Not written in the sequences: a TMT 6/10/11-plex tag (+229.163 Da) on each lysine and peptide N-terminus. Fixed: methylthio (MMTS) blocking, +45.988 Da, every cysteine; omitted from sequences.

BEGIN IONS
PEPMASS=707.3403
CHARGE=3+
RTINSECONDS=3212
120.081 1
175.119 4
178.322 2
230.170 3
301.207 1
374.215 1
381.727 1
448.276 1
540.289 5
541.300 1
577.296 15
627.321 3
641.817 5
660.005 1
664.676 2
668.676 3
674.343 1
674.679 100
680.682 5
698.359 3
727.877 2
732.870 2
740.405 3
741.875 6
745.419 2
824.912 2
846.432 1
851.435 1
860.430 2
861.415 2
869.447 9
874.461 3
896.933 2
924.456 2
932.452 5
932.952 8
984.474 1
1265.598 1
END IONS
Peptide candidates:
* AFTGREFDELSPS[+79.9663]AQR | 65%
* AFTGREFDELS[+79.9663]PSAQR | 30%
Same sequence; the site is what is uncertain.
Neutral mass: 2118.999 Da
What each peak is for the first candidate: F immonium = 120.081 | y1 = 175.119 | tag ion = 230.170 | b1 = 301.207 | y3 = 374.215 | b5++ = 381.727 | b2 = 448.276 | y5-H3PO4 = 540.289 | b8++ = 577.296 | y6-H3PO4 = 627.321 | b9++ = 641.817 | precursor-H3PO4+++ = 674.679 | b10++ = 698.359 | b11-H2O++ = 732.870 | y7-H3PO4 = 740.405 | b11++ = 741.875 | b5-NH3 = 745.419 | b13-H3PO4++ = 824.912 | b14-H3PO4++ = 860.430 | y15-H3PO4++ = 861.415 | y8-H3PO4 = 869.447 | b6-NH3 = 874.461 | b15-H3PO4++ = 924.456 | y9-H3PO4 = 984.474 | b9-NH3 = 1265.598

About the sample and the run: Species sampled: Mus musculus. Sample details: strain: C57BL/6J; material: quadriceps muscle; extract: TiO2 phosphopeptide enrichment (acetyl-lysine flow-through); sex: male; mixed groups: young, aged, aged + Corylin, pooled reference. Enzyme: trypsin. The experiment used Orbitrap Fusion Lumos as its mass spectrometer.